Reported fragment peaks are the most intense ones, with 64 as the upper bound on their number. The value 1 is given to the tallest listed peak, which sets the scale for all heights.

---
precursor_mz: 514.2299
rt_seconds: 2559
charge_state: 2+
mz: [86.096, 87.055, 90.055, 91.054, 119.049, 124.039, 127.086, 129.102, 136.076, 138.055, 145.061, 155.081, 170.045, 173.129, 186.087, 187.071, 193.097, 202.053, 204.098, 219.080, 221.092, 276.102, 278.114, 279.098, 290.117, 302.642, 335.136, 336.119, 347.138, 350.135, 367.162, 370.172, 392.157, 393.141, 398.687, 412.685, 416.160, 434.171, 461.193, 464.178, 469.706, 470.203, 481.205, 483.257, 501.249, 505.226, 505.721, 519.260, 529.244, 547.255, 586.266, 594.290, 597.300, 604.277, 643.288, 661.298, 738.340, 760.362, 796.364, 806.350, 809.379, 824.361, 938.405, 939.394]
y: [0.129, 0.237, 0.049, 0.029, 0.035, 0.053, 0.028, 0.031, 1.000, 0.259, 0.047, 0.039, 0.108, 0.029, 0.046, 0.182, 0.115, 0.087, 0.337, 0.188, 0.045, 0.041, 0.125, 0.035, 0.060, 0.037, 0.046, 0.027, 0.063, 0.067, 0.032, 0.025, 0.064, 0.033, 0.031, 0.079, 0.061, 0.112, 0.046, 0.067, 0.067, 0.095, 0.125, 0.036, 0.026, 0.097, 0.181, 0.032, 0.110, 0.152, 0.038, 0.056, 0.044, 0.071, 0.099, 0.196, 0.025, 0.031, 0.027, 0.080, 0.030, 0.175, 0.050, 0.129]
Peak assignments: immonium Y at 136.076; y_2 at 204.098; immonium N at 87.055; b_8 at 661.298; b_2 at 219.080; y_2-NH3 at 187.071; precursor-NH3++ at 505.721; b_9 at 824.361; b_6 at 547.255; immonium L/I at 86.096; y_10-NH3 at 939.394; internal YN at 278.114; y_5 at 481.205; internal GY-CO at 193.097; b_5 at 434.171; b_6-H2O at 529.244; b_8-H2O at 643.288; precursor-H2O++ at 505.226; b_9-H2O at 806.350; b_7 at 604.277; y_5-NH3 at 464.178; y_3-NH3 at 350.135; internal GGYN at 392.157; b_4 at 347.138; b_5-H2O at 416.160; b_3 at 290.117; y_6 at 594.290; b_10 at 938.405; y_1 at 90.055; internal GS at 145.061; y_2-H2O at 186.087; internal GYN at 335.136; internal GY at 221.092; b_8-CH4SO at 597.300; internal M[Oxidation]AG at 276.102; b_2-CH4SO at 155.081; b_7-H2O at 586.266; b_6-CH4SO at 483.257; y_3 at 367.162; a_6 at 519.260; b_9-CH4SO at 760.362; y_9 at 809.379; a_9 at 796.364; y_8 at 738.340; b_5-CH4SO at 370.172
Hits:
1. AM[Oxidation]AGSIGGYNA (99%)
Modifications: oxidation on M2
Formula: C42H66N12O16S
Error: +1.2 ppm
Cleavages seen: 9 of 10
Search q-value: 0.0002
Measured neutral mass: 1026.445 Da

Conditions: The biological source of the sample is Homo sapiens. Conditions of this sample: run type: fraction series; strain: SK-N-MC expressing HLA-A*02:01; material: cells; health: Ewing sarcoma; treatment: interferon gamma; dose: 100 IU/mL; time: 24 h; extract: HLA class I peptides (bb7.2 immunoprecipitation); fraction: 3. No protease digestion was performed before the peptides were measured. Tandem mass spectra were obtained on Orbitrap Fusion by means of HCD fragmentation.